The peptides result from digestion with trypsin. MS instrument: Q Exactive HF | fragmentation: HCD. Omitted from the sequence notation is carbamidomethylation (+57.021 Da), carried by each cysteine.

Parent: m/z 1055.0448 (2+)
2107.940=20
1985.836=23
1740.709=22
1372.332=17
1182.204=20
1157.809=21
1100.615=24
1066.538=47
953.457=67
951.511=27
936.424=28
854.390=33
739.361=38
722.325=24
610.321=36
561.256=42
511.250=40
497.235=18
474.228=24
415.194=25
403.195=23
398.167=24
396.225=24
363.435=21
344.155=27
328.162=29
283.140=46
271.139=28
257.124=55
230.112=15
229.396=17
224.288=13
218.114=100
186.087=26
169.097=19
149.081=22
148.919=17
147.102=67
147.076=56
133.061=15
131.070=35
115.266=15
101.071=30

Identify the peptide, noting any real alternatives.
VDPANIDEVIVGNVLSAGQAQ
Estimated probability: 98%

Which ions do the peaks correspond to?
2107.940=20 unknown
1985.836=23 unknown
1740.709=22 unknown
1372.332=17 unknown
1182.204=20 unknown
1157.809=21 unknown
1100.615=24 unknown
1066.538=47 b10
953.457=67 b9
951.511=27 unknown
936.424=28 b9-NH3
854.390=33 b8
739.361=38 unknown
722.325=24 unknown
610.321=36 b6
561.256=42 y6
511.250=40 int. PANID
497.235=18 b5
474.228=24 y5
415.194=25 unknown
403.195=23 y4
398.167=24 int. DPAN
396.225=24 int. PANI
363.435=21 unknown
344.155=27 int. SAGQ
328.162=29 y3-H2O
283.140=46 int. PAN
271.139=28 int. VGN
257.124=55 int. AGQ
230.112=15 unknown
229.396=17 unknown
224.288=13 unknown
218.114=100 y2
186.087=26 unknown
169.097=19 unknown
149.081=22 unknown
148.919=17 unknown
147.102=67 unknown
147.076=56 y1
133.061=15 unknown
131.070=35 unknown
115.266=15 unknown
101.071=30 Imm-Q

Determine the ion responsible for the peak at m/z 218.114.
The signal at m/z 218.114 corresponds to y2, namely the last 2 residues (AQ), charge 1+.

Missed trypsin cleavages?
Missed sites: 0.

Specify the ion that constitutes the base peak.
The ion at m/z 218.114 is y2, corresponding to the last 2 residues (AQ), charge 1+.

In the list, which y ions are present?
y1, y2, y4, y5 and y6.